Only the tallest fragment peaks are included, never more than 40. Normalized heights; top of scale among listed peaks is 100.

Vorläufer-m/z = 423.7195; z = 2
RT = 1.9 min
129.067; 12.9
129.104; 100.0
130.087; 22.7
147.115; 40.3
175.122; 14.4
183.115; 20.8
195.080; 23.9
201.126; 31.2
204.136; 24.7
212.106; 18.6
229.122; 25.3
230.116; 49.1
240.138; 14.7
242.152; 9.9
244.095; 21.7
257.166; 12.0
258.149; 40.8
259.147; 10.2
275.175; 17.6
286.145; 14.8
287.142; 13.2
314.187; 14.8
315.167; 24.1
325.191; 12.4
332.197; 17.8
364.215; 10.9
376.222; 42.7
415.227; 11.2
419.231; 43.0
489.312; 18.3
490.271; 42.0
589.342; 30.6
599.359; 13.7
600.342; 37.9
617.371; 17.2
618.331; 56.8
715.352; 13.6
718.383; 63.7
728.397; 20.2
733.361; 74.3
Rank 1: IDGAASQGK [confident, 99%]
PTMs: none
Formula: C34H59N11O14
Intensity explained: 64%
Taxon: Mus musculus
Observed mass: 845.424 Da
Peak identities: 129.067 -> GA internal | 129.104 -> y1-H2O | 130.087 -> y1-NH3 | 147.115 -> y1 | 201.126 -> a2 | 204.136 -> y2 | 212.106 -> AAS-H2O internal | 229.122 -> b2 | 230.116 -> AAS internal | 244.095 -> DGA internal | 258.149 -> a3 | 286.145 -> b3 | 287.142 -> ASQ internal | 314.187 -> y3-H2O | 315.167 -> y3-NH3 | 332.197 -> y3 | 419.231 -> y4 | 490.271 -> y5 | 618.331 -> y7 | 715.352 -> y8-H2O | 733.361 -> y8

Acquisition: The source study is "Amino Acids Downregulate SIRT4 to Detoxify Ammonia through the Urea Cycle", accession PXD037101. Species of origin: Mus musculus. Conditions of this sample: material: liver; extract: carbamyl-lysine peptide immunoenrichment. Proteolytic enzyme: trypsin. Fragmentation was carried out by HCD, with Orbitrap Fusion Lumos as the instrument.